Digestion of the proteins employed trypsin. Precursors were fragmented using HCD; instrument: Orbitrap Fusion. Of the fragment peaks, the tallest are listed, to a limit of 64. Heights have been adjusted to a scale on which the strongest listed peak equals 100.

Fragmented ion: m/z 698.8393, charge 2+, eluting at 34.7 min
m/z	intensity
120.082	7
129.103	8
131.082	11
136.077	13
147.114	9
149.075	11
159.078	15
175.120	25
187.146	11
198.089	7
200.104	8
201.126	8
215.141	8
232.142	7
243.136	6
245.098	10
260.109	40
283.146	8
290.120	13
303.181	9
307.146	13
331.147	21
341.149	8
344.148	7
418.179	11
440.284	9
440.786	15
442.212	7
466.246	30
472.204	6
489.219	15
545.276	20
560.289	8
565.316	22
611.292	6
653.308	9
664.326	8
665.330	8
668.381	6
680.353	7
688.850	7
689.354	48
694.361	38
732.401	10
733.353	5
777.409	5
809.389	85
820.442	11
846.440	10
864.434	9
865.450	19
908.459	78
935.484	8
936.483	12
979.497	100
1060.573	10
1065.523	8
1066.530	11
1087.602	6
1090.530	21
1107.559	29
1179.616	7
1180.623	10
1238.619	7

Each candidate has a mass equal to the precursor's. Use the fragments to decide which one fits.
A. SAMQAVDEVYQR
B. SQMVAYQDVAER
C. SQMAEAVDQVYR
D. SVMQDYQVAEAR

Answer: A
b and y ions matched: 13 for A, 1 for B, 4 for C and 1 for D.

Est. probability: 99%
Fragment assignments: 175.120 y1 +R | 303.181 y2 +Q | 466.246 y3 +Y | 565.316 y4 +V | 694.361 y5 +E | 809.389 y6 +D | 908.459 y7 +V | 979.497 y8 +A | 1107.559 y9 +Q | 159.078 b2 +SA | 290.120 b3 +M | 418.179 b4 +Q | 489.219 b5 +A | 1090.530 y9-NH3 | 545.276 y9-H2O++ | 611.292 y10-NH3++ | 131.082 a2 | 200.104 internal QA | 260.109 internal MQ | 331.147 internal AMQ | 344.148 internal VDE | 136.077 imm Y